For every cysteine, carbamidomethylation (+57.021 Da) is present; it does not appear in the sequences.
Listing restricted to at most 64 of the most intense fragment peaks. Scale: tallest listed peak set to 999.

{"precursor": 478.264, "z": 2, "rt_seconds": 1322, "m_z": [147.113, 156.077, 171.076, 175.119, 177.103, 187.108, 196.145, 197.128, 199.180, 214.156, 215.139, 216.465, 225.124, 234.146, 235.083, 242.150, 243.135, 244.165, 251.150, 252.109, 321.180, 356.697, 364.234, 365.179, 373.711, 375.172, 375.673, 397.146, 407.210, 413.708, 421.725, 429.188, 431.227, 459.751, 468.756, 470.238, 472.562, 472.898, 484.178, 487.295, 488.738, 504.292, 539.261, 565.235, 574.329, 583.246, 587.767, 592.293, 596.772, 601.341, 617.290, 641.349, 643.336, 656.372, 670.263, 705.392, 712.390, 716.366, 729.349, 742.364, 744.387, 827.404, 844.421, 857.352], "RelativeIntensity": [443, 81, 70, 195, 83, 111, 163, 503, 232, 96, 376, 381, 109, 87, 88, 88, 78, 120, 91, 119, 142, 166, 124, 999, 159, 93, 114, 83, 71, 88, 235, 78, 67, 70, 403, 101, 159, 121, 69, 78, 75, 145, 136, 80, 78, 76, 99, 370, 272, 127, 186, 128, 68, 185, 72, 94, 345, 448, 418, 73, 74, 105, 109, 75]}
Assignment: HILSDKDK
Chance of being right: 0.80
Precursor neutral mass: 954.513 Da
Fragment matches: 147.113 (y1), 251.150 (b2), 364.234 (b3), 592.293 (y5)

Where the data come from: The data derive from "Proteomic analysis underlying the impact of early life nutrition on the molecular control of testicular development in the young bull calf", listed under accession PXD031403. Source species: Bos taurus. Sample details: material: testes parenchyma. Peptides were produced with trypsin as the protease. These are HCD spectra acquired on Q Exactive.